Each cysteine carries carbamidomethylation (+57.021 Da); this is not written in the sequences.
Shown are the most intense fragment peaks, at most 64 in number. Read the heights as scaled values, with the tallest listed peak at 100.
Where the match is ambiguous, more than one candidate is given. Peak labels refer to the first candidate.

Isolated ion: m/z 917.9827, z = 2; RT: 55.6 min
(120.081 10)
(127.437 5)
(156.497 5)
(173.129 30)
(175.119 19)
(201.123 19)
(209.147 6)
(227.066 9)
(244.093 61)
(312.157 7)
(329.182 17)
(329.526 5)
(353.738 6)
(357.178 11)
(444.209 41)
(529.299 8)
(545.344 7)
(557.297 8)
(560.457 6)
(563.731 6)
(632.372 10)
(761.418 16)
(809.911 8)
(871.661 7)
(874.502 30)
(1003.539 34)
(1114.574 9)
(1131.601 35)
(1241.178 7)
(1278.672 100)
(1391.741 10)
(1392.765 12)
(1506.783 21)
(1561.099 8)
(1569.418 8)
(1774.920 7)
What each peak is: 120.081 (imm F) | 173.129 (a2) | 175.119 (y1) | 201.123 (b2) | 244.093 (int. QD) | 312.157 (b3-NH3) | 329.182 (b3) | 357.178 (int. LQD) | 444.209 (b4) | 529.299 (a5) | 545.344 (y4) | 557.297 (b5) | 632.372 (y5) | 761.418 (y6) | 874.502 (y7) | 1003.539 (y8) | 1114.574 (y9-NH3) | 1131.601 (y9) | 1278.672 (y10) | 1391.741 (y11) | 1506.783 (y12)
Putative peptide: SLQDIFQEIESELKR
Conf.: 99%
Formula: C80H131N21O28 | Explained intensity: 83% | Bond coverage: 11 of 14 | Measured neutral mass: 1833.951 Da | Residues the ladder does not order: S1-L2, E12-K14

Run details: The digesting enzyme was trypsin. The peptides were measured on Q Exactive.